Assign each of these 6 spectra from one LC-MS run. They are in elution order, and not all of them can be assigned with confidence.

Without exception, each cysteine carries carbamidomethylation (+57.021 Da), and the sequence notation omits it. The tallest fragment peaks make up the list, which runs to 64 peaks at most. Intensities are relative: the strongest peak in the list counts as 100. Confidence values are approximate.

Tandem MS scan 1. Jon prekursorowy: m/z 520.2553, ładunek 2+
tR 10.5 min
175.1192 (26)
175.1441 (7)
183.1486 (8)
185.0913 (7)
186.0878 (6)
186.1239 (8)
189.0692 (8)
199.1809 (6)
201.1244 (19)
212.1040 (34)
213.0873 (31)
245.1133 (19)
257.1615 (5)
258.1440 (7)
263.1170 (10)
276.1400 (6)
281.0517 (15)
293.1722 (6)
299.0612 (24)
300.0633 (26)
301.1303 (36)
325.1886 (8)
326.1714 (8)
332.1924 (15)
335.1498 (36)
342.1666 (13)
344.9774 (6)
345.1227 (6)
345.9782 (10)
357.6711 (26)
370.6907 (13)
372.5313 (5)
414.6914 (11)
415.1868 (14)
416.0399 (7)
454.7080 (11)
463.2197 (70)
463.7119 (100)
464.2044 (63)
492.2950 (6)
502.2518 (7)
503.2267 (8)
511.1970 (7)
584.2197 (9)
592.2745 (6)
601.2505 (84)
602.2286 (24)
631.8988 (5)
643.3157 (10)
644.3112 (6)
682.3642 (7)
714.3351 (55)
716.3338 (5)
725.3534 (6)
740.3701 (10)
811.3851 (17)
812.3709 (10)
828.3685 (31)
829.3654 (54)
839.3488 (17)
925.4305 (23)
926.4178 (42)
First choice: IPN(+0.98)IHECR
Estimated confidence: 99%
Competing matches: -
Calculated monoisotopic mass: 1038.4917 Da
Annotated peaks: 175.1192: y1, 183.1486: a2, 185.0913: int(PN(+0.98)-CO), 213.0873: int(PN(+0.98)), 301.1303: y4(2+), 326.1714: b3, 335.1498: y2, 357.6711: y5(2+), 415.1868: y6(2+), 454.7080: y7-H2O(2+), 463.7119: y7(2+), 584.2197: y4-NH3, 592.2745: int(PN(+0.98)IHE), 601.2505: y4, 714.3351: y5, 829.3654: y6, 926.4178: y7

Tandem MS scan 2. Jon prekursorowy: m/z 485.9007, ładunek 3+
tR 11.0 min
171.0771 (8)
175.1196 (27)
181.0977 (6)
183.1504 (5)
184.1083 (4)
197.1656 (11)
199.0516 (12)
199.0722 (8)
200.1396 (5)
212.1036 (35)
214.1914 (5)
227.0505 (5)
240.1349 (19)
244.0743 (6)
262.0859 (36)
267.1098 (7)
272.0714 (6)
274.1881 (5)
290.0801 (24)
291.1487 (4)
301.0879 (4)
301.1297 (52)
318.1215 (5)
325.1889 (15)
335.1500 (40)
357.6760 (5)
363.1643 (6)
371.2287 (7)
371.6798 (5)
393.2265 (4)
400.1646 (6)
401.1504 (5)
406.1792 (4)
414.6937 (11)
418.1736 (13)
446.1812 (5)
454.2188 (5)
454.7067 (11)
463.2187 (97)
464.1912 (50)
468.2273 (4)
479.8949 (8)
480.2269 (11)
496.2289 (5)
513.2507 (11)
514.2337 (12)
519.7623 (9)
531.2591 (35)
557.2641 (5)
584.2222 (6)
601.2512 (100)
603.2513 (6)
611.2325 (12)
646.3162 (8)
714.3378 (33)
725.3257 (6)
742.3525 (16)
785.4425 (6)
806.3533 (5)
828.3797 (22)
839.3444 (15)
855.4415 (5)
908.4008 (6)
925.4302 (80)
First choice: CEKIPNIHECR
Estimated confidence: 99%
Competing matches: -
Calculated monoisotopic mass: 1454.6759 Da
Annotated peaks: 175.1196: y1, 184.1083: int(PN-CO), 212.1036: int(PN), 262.0859: a2, 267.1098: int(HE), 272.0714: b2-H2O, 290.0801: b2, 301.1297: y4(2+), 318.1215: y2-NH3, 325.1889: int(IPN), 335.1500: y2, 357.6760: y5(2+), 363.1643: b6-NH3(2+), 371.2287: int(EKI), 371.6798: b6(2+), 400.1646: b3-H2O, 401.1504: b3-NH3, 406.1792: y6-NH3(2+), 414.6937: y6(2+), 418.1736: b3, 446.1812: y3-H2O, 454.2188: y7-H2O(2+), 454.7067: y7-NH3(2+), 463.2187: y7(2+), 464.1912: y3, 479.8949: precursor-H2O(3+), 480.2269: precursor-NH3(3+), 513.2507: b4-H2O, 514.2337: b4-NH3, 519.7623: y8(2+), 531.2591: b4, 584.2222: y4-NH3, 601.2512: y4, 714.3378: y5, 725.3257: b6-NH3, 742.3525: b6, 828.3797: y6, 855.4415: b7, 908.4008: y7-NH3, 925.4302: y7

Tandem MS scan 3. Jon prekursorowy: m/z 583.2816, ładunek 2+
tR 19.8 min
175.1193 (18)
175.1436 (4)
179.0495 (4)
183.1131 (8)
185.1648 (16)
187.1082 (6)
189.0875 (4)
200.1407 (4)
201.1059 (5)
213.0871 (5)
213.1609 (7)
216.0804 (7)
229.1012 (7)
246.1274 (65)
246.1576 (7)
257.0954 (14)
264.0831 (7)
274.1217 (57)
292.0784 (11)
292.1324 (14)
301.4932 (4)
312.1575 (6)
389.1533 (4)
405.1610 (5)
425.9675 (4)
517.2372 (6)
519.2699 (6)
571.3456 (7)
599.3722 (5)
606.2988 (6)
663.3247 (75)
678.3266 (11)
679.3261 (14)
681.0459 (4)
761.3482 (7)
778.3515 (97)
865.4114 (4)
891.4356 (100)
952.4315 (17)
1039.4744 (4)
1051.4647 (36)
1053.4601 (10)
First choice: ICIDGSCIAR as its M+1 isotope
Estimated confidence: 99%
Competing matches: -
Calculated monoisotopic mass: 1163.5427 Da
Annotated peaks: 175.1193: y1, 246.1274: a2, 246.1576: y2, 274.1217: b2, 517.2372: y9-H2O(2+), 519.2699: y4, 606.2988: y5, 663.3247: y6, 778.3515: y7, 891.4356: y8, 1051.4647: y9

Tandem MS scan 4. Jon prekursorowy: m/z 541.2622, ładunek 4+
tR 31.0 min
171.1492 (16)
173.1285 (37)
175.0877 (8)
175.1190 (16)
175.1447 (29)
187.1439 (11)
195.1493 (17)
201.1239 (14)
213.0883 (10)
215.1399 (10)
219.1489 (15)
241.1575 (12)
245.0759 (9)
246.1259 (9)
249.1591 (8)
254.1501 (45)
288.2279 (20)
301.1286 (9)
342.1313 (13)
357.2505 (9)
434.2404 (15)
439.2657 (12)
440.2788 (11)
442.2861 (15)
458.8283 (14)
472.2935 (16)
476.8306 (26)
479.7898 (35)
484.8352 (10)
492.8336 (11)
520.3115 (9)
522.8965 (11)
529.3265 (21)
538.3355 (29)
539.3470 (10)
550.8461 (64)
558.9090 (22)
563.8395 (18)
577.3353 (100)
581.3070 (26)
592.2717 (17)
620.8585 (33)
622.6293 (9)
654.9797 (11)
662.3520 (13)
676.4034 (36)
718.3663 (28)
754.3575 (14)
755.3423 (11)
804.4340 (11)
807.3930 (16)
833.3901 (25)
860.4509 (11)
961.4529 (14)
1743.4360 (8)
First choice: VTPDELHYFVQN(+0.98)HFTSAR
Estimated confidence: 90%
Competing matches: -
Calculated monoisotopic mass: 2161.0229 Da
Annotated peaks: 173.1285: a2, 175.1190: y1, 201.1239: b2, 434.2404: y4, 581.3070: y5, 718.3663: y6, 754.3575: y12(2+), 833.3901: y7, 961.4529: y8

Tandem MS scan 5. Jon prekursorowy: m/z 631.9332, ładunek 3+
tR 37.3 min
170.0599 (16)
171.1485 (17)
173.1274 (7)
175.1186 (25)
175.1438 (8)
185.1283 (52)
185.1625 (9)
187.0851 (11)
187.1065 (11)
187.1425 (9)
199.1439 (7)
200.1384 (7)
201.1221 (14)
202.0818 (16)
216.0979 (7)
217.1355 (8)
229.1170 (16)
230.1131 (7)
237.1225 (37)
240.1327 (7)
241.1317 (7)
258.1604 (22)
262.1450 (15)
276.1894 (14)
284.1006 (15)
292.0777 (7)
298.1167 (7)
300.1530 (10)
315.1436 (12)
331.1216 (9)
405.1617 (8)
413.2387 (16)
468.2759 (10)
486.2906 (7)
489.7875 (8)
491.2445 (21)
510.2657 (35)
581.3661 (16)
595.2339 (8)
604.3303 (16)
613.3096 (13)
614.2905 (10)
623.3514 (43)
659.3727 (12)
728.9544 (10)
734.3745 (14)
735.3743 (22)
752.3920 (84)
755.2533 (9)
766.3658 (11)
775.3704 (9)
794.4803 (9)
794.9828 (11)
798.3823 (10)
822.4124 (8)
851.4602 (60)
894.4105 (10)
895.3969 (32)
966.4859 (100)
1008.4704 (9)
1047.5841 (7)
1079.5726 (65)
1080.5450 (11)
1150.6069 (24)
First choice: TYSNECMLCMLTQN(+0.98)K
Estimated confidence: 80%
Competing matches: -
Annotated peaks: 237.1225: a2, 262.1450: y2, 491.2445: y4, 595.2339: b5, 604.3303: y5, 735.3743: y6, 755.2533: b6, 895.3969: y7, 1008.4704: y8

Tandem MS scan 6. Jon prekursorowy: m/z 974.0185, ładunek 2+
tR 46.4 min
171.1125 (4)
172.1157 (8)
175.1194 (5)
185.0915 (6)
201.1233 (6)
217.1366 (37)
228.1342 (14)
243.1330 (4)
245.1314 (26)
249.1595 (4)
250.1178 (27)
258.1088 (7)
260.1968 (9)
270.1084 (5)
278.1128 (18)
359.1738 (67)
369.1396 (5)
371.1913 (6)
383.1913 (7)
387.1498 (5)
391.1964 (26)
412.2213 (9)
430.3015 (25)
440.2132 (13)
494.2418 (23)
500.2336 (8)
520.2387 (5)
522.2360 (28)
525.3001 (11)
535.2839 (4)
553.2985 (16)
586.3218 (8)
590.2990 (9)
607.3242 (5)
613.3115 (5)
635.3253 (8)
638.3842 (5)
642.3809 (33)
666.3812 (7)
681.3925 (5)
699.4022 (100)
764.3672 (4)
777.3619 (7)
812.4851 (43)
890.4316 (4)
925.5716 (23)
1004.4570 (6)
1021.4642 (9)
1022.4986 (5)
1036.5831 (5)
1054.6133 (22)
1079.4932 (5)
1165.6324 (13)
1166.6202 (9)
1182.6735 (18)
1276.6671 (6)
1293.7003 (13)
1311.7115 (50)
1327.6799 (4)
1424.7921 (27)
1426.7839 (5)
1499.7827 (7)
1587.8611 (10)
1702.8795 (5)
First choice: MLNYIEQEIIGPDGLIK as its M+1 isotope
Estimated confidence: 99%
Competing matches: -
Calculated monoisotopic mass: 1945.0231 Da
Annotated peaks: 171.1125: int(IG), 217.1366: a2, 228.1342: int(LN), 243.1330: int(IE), 245.1314: b2, 250.1178: int(NY-CO), 258.1088: int(EQ), 260.1968: y2, 270.1084: int(GPD), 278.1128: int(NY), 359.1738: b3, 369.1396: int(EQE-H2O), 371.1913: int(IEQ), 383.1913: int(IGPD), 387.1498: int(EQE), 391.1964: int(LNY), 430.3015: y4, 494.2418: a4, 500.2336: int(IEQE), 520.2387: int(NYIE), 522.2360: b4, 607.3242: a5, 635.3253: b5, 642.3809: y6, 681.3925: y7-H2O, 699.4022: y7, 764.3672: b6, 812.4851: y8, 925.5716: y9, 1021.4642: b8, 1054.6133: y10, 1182.6735: y11, 1293.7003: y12-H2O, 1311.7115: y12, 1424.7921: y13, 1587.8611: y14

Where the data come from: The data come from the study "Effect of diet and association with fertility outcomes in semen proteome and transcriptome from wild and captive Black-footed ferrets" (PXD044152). The sample derives from Mustela nigripes. Semen from wild and captive black-footed ferrets kept on different diets (wild prairie dog diet, control horsemeat diet, vitamin E supplemented diet, carcass diet) was profiled by proteomics and transcriptomics to explore links between diet, captivity and fertility. For proteomics, semen from animals of the same diet group was pooled because protein amounts were small. Sample conditions: material: semen (pooled by diet group); method: C18 nanoLC 60 min, Orbitrap Exploris 480, data-dependent acquisition. Digestion was done with trypsin.